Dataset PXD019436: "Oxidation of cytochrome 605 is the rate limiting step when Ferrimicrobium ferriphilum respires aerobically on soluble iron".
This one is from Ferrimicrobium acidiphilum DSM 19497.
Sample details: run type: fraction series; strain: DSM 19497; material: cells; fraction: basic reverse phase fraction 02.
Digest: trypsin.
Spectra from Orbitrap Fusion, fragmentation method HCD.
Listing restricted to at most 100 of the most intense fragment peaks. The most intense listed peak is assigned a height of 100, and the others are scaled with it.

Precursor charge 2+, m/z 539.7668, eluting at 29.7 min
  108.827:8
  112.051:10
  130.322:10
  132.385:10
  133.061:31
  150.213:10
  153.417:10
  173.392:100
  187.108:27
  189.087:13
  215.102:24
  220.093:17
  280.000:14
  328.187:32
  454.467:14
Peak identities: {"133.061": "y1", "220.093": "y2", "215.102": "b2", "328.187": "b3", "187.108": "a2"}
Top hit: DVILETSTSN, probability 75%; alternatively none of these, probability 25%
Neutral mass: 1077.519 Da